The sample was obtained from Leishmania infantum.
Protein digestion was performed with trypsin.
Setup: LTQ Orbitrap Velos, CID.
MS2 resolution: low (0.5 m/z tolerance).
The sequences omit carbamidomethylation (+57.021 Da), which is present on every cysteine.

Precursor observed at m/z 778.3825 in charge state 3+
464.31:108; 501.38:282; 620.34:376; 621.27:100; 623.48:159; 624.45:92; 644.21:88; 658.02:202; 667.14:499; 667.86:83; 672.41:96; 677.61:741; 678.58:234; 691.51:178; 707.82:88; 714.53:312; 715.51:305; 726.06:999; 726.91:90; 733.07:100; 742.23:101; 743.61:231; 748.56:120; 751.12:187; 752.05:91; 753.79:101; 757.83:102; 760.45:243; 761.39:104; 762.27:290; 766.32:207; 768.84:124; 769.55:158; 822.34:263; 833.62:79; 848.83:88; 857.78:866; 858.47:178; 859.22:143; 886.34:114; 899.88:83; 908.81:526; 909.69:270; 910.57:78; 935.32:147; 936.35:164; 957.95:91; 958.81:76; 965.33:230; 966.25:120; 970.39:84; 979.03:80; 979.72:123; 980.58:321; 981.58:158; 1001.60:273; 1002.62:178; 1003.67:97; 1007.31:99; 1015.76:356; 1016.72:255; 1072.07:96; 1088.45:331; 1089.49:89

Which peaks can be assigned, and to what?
{"y4": 464.31, "y6 +GV": 620.34, "y7 +A": 691.51, "y8 +A": 762.27, "y9 +A": 833.62, "y11 +PA": 1001.60, "y15 2+": 677.61, "y21 2+": 957.95, "y23 3+ +PY": 726.06, "b10": 980.58, "b13 2+ +PPA": 623.48, "b14 2+ +S": 667.14, "b16 2+ +PA": 751.12, "b19 2+ +AAA": 857.78, "b22 2+ +GVS": 979.03, "y12 or y23 2+": 1088.45, "y6 M+1": 621.27, "b10 M+1": 981.58, "y11 M+1": 1002.62}

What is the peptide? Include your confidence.
1) ASPYPQHAGAPPASPAAAAGVSSDR, 99%